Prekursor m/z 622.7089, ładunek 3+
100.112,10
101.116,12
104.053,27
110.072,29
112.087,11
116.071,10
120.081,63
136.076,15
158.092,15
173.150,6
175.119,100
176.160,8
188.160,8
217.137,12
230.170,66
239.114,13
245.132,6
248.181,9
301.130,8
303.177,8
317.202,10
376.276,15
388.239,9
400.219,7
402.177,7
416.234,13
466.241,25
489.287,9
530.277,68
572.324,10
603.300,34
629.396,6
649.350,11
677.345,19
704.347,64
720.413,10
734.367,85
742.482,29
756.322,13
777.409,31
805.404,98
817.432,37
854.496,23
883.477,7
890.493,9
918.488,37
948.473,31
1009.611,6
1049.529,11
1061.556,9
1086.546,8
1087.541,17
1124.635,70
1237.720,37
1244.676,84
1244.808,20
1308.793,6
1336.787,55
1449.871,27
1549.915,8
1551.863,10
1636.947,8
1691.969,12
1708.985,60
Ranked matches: {"(tmt)-SATYK(tmt)DIVILER": "99%"}
Modified residues: a TMT 6/10/11-plex tag on the N-terminus and a TMT 6/10/11-plex tag on K5
Molecular formula: C79[13C]8H146N18[15N]2O24
Calculated monoisotopic mass: 1865.1028 Da
Error: +1.1 ppm
Intensity explained: 30%
Protein match: ATP-dependent helicase/nuclease subunit A (addA, Q99VC3)
Position in protein: 566-577
Species: Staphylococcus aureus
Precursor neutral mass: 1865.105 Da
Peak assignments:
175.119	y1
1124.635	b6
230.170	intact tag
1336.787	b8
1237.720	b7
742.482	y6
1449.871	b9
136.076	imm(Y)
158.092	y1-NH3
112.087	imm(R-NH3)
317.202	b1
388.239	b2
489.287	b3
1549.915	y11
400.219	y3-NH3
629.396	y5
1009.611	b5
1308.793	a8

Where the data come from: The origin of the sample is Staphylococcus aureus. Sample details: tmt mix: ticagrelor doses and temperatures (2D thermal proteome profiling). Proteins were subjected to digestion with trypsin. For these measurements the instrument was Q Exactive.